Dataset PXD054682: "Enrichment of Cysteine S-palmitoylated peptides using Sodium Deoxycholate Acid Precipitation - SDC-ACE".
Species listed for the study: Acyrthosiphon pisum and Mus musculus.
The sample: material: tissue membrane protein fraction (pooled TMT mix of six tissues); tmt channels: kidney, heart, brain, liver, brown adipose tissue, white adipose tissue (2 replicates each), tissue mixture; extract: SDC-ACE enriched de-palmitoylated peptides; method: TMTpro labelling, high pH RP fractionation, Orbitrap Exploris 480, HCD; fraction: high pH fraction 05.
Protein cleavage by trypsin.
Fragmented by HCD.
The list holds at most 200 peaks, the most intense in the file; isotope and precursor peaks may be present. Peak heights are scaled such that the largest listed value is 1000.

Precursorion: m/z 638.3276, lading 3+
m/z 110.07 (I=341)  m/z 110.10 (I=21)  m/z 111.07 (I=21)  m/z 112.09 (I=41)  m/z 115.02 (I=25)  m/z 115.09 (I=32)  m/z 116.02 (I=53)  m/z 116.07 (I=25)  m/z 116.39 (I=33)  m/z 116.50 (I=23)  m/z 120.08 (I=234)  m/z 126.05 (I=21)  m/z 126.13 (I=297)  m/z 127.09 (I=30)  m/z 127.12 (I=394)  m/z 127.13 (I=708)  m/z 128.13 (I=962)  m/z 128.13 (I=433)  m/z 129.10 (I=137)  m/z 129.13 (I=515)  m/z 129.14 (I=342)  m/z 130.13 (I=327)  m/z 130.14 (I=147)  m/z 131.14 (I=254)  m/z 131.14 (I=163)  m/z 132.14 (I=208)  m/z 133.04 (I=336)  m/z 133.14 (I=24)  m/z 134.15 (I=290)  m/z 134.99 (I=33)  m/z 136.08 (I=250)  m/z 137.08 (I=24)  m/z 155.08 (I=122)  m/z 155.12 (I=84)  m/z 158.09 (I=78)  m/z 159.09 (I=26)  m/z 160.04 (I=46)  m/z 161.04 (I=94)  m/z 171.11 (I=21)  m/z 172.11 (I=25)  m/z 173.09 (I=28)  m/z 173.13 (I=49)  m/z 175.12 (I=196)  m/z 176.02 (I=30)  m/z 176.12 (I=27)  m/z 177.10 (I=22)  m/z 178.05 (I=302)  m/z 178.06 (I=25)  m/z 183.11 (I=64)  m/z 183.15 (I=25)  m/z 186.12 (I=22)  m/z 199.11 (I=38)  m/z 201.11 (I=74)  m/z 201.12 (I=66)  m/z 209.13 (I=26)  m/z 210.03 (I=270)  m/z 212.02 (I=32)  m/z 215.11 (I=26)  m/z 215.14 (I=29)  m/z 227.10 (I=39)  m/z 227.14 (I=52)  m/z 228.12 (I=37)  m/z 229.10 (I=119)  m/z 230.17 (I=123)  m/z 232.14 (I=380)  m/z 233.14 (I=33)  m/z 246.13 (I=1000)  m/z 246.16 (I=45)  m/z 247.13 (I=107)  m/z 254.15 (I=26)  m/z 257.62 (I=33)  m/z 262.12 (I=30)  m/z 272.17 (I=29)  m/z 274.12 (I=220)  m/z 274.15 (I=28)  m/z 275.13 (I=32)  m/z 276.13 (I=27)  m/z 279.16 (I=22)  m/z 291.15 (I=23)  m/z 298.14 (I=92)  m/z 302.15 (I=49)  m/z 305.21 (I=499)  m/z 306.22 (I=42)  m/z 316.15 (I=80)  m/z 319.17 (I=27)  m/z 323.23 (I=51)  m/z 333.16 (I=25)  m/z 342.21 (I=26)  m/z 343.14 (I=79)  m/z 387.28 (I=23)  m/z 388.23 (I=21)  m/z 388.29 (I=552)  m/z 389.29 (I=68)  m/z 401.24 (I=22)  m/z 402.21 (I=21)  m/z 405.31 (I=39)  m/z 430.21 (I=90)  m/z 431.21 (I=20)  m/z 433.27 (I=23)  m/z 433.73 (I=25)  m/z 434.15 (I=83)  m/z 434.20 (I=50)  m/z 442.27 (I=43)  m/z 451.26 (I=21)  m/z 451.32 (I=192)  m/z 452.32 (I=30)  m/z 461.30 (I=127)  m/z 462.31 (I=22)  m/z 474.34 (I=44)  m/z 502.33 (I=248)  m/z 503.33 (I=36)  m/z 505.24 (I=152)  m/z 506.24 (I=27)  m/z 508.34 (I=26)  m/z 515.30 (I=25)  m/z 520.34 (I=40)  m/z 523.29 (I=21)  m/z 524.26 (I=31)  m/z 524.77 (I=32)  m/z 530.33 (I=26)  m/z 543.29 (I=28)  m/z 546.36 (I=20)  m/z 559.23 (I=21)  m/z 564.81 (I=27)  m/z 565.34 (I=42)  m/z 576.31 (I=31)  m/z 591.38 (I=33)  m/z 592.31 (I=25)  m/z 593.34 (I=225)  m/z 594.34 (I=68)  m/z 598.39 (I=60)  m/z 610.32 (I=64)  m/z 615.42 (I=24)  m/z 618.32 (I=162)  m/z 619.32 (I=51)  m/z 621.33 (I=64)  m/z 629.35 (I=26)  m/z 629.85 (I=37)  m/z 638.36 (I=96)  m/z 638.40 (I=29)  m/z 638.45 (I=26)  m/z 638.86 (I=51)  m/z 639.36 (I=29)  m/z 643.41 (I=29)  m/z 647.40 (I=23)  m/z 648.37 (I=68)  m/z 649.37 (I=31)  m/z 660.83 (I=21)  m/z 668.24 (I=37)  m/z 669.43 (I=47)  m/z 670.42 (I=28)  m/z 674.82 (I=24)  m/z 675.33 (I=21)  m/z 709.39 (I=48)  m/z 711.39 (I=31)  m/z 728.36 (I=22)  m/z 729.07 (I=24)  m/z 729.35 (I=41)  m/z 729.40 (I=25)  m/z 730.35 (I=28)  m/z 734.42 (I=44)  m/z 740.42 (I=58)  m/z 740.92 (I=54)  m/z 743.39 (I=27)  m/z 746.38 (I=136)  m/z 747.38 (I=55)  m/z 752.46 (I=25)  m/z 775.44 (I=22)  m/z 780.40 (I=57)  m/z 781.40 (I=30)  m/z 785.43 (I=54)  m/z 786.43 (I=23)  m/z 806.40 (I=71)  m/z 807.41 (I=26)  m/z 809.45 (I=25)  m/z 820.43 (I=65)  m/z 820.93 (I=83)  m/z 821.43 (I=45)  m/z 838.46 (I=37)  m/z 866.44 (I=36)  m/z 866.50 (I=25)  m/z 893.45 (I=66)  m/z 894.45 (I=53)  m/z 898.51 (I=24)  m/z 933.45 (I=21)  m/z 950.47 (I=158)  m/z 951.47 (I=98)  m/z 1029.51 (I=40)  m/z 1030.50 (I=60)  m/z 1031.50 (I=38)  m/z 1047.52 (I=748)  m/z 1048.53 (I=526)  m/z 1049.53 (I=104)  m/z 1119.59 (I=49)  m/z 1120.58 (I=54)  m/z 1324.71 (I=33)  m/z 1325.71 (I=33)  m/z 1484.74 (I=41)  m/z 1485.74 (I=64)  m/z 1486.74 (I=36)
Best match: C[Carbamidomethyl]IC[Carbamidomethyl]K[TMTpro]PGFQLASDGR 99%
Molecular formula: C75[13C]7H134N22[15N]2O24S2
Calculated monoisotopic mass: 1911.9620 Da
Error: -0.5 ppm
Cleavages seen: 11 of 13
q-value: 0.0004
Protein match: Fibrillin-1 (Fbn1, Q61554)
Order not shown by the fragments: C1-I2, S11-D12
Ions assigned: a2+ = 246.13; reporter = 128.13; y10+ = 1047.52; reporter = 127.13; y10+ iso1 = 1048.53; reporter = 129.13; intact tag = 305.21; reporter = 128.13; reporter = 127.12; y2+ = 232.14; reporter = 129.14; immonium C(cam) = 133.04; reporter = 130.13; reporter = 126.13; reporter = 134.15; reporter = 131.14; immonium F = 120.08; b2+ = 274.12; reporter = 132.14; y1+ = 175.12; reporter = 131.14; y6+ = 618.32; y9+ = 950.47; y5+ = 505.24; reporter = 130.14; y7+ = 746.38; a2+ iso1 = 247.13; y10+ iso2 = 1049.53; y9+ iso1 = 951.47; internal PGFQ = 430.21; b3+ = 434.15; y12++ iso1 = 820.93; y1-NH3+ = 158.09; y8+ = 893.45; y12++ = 820.43; y10-NH3+ = 1030.50; y11++ = 740.42; y7+ iso1 = 747.38; y11++ iso1 = 740.92; y8+ iso1 = 894.45; y6+ iso1 = 619.32; y4+ = 434.20; internal PGF = 302.15; y12++ iso2 = 821.43; intact tag iso1 = 306.22; immonium R-NH3 = 112.09; y7-NH3+ = 729.35; y10-H2O+ = 1029.51; y10-NH3+ iso1 = 1031.50; y2+ iso1 = 233.14; b2+ iso1 = 275.13; y10++ iso1 = 524.77; y10++ = 524.26; y7-NH3+ iso1 = 730.35; internal PGFQL = 543.29; y5+ iso1 = 506.24; y1+ iso1 = 176.12; y2-NH3+ = 215.11; internal GFQ = 333.16; b4++ = 433.73; reporter = 133.14; y7-H2O+ = 728.36; y9-NH3+ = 933.45; internal PGFQ iso1 = 431.21